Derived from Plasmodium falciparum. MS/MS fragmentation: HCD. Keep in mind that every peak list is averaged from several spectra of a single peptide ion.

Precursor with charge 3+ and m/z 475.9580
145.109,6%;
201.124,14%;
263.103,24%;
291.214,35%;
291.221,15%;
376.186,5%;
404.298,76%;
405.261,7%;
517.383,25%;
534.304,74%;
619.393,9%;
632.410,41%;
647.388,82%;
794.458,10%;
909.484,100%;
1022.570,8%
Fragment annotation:
909.484	b6
647.388	b4
404.298	y2
534.304	b3
632.410	y4
291.214	y1
517.383	y3
263.103	int(FD)
794.458	b5
619.393	a4
1022.570	b7
405.261	b2
145.109	whole tag
376.186	int(IFD)
Possible sequences:
1. [+144.1021]-FLEIFDIIK[+144.1021] (near certain)
Molecular formula: C65[13C]6H112N12[15N]2O16; Calculated monoisotopic mass: 1424.8523 Da; Share of listed intensity explained: 95%; Bond coverage: 7 of 8